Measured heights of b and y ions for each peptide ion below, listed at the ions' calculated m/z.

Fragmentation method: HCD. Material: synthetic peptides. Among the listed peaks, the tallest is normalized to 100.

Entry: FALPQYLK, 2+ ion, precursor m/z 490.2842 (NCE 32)
147.113(7) <y1+>
219.113(75) <b2+>
260.197(3) <y2+>
324.689(16) <y5++>
332.197(3) <b3+>
381.231(6) <y6++>
423.260(18) <y3+>
551.319(6) <y4+>
648.372(100) <y5+>
761.456(32) <y6+>
832.493(16) <y7+>

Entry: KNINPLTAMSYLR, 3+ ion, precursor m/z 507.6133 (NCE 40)
175.119(100) <y1+>
235.640(4) <b4++>
243.145(2) <b2+>
284.166(5) <b5++>
288.203(23) <y2+>
356.229(12) <b3+>
391.232(3) <b7++>
451.266(18) <y3+>
470.272(99) <b4+>
538.298(67) <y4+>
567.325(31) <b5+>
669.339(47) <y5+>
680.409(10) <b6+>
740.376(41) <y6+>
841.424(75) <y7+>

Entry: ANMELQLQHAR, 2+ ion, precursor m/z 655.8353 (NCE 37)
175.119(100) <y1+>
186.087(72) <b2+>
246.156(15) <y2+>
317.128(13) <b3+>
383.215(32) <y3+>
446.170(11) <b4+>
511.274(34) <y4+>
624.358(55) <y5+>
752.416(60) <y6+>
865.500(70) <y7+>
994.543(51) <y8+>
1125.583(26) <y9+>

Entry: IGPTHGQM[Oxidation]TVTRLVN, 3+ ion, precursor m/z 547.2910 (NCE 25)
133.061(23) <y1+>
171.113(18) <b2+>
232.129(3) <y2+>
346.180(2) <b7++>
351.219(1) <y6++>
419.697(12) <b8++>
470.221(12) <b9++>
475.260(3) <y8++>
501.314(3) <y4+>
506.272(7) <b5+>
519.755(6) <b10++>
602.362(44) <y5+>
636.330(6) <y11++>
648.330(4) <b12++>
686.854(3) <y12++>
691.352(4) <b7+>
701.430(12) <y6+>
704.872(12) <b13++>
735.380(48) <y13++>
754.406(29) <b14++>
763.891(100) <y14++>
802.478(10) <y7+>
939.435(2) <b9+>
949.514(1) <y8+>

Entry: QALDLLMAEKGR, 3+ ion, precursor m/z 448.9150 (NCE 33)
175.119(6) <y1+>
180.621(2) <y3++>
200.103(4) <b2+>
232.140(10) <y2+>
280.661(14) <y5++>
313.187(2) <b3+>
346.181(31) <y6++>
360.235(30) <y3+>
402.723(29) <y7++>
428.214(3) <b4+>
459.265(18) <y8++>
489.278(34) <y4+>
516.779(33) <y9++>
541.298(2) <b5+>
560.315(97) <y5+>
573.321(9) <y10++>
608.840(2) <y11++>
691.356(100) <y6+>
804.440(27) <y7+>
917.524(4) <y8+>
1032.551(4) <y9+>

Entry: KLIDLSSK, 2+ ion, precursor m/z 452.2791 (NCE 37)
147.113(45) <y1+>
234.145(79) <y2+>
242.186(13) <b2+>
321.177(100) <y3+>
355.270(8) <b3+>
434.261(82) <y4+>
470.297(11) <b4+>
549.288(66) <y5+>
583.381(5) <b5+>
662.372(87) <y6+>
757.445(8) <b7+>
775.456(63) <y7+>

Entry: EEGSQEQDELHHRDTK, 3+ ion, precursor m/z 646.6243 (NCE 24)
147.113(1) <y1+>
248.160(19) <y2+>
259.092(14) <b2+>
316.114(1) <b3+>
328.677(4) <y5++>
397.207(4) <y6++>
403.146(1) <b4+>
453.749(4) <y7++>
518.270(10) <y8++>
519.289(2) <y4+>
575.784(15) <y9++>
639.813(34) <y10++>
656.347(3) <y5+>
704.334(69) <y11++>
768.363(34) <y12++>
811.880(15) <y13++>
840.390(100) <y14++>
845.856(7) <b14++>
896.380(4) <b15++>
904.912(4) <y15++>

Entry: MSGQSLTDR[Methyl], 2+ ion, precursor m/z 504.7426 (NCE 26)
189.135(12) <y1+>
219.080(40) <b2+>
276.101(5) <b3+>
304.162(7) <y2+>
367.196(4) <y6++>
395.706(4) <y7++>
404.160(12) <b4+>
405.209(37) <y3+>
439.222(12) <y8++>
491.192(4) <b5+>
518.293(32) <y4+>
605.325(100) <y5+>
733.384(13) <y6+>
790.405(84) <y7+>
820.351(1) <b8+>
877.437(70) <y8+>

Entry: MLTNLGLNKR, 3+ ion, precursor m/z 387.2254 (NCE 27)
175.119(14) <y1+>
245.132(11) <b2+>
265.674(1) <y4++>
294.185(6) <y5++>
303.214(4) <y2+>
350.727(17) <y6++>
407.748(29) <y7++>
417.257(18) <y3+>
458.272(100) <y8++>
460.222(2) <b4+>
514.814(58) <y9++>
530.341(14) <y4+>
587.362(87) <y5+>
700.446(43) <y6+>
814.489(26) <y7+>
915.537(5) <y8+>

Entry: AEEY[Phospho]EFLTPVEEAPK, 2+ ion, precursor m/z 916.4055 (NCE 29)
147.113(2) <y1+>
201.087(19) <b2+>
244.166(15) <y2+>
315.203(12) <y3+>
330.130(15) <b3+>
444.245(8) <y4+>
573.159(19) <b4+>
573.288(11) <y5+>
702.202(19) <b5+>
769.409(100) <y7+>
849.270(11) <b6+>
870.457(72) <y8+>
962.354(8) <b7+>
983.541(36) <y9+>
1063.402(7) <b8+>
1130.609(29) <y10+>
1259.652(16) <y11+>
1502.681(6) <y12+>